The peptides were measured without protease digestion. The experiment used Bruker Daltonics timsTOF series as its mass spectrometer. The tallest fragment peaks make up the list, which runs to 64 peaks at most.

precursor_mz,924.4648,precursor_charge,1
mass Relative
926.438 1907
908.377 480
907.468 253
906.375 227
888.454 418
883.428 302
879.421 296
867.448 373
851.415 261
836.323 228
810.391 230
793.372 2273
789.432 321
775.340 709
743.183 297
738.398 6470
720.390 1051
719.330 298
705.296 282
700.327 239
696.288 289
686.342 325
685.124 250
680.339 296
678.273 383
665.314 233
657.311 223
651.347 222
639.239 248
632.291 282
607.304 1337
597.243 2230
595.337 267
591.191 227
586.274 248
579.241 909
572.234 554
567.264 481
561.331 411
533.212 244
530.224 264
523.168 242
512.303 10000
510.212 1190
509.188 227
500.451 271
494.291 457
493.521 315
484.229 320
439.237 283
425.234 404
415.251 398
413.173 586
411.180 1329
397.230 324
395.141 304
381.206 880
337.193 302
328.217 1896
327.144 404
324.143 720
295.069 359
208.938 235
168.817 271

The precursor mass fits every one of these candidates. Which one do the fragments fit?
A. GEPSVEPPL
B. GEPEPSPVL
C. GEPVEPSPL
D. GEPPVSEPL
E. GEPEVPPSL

Answer: B
Matched b and y ions per candidate: 3 for A, 9 for B, 3 for C, 4 for D and 5 for E.

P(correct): 99%
Fragment ions:
m/z 328.217: y3+
m/z 415.251: y4+
m/z 512.303: y5+
m/z 738.398: y7+
m/z 867.448: y8+
m/z 413.173: b4+
m/z 510.212: b5+
m/z 597.243: b6+
m/z 793.372: b8+
m/z 397.230: y4-H2O+
m/z 494.291: y5-H2O+
m/z 720.390: y7-H2O+
m/z 395.141: b4-H2O+
m/z 579.241: b6-H2O+
m/z 775.340: b8-H2O+
m/z 381.206: int(PSPV)
m/z 411.180: int(PEPS)
m/z 607.304: int(PEPSPV)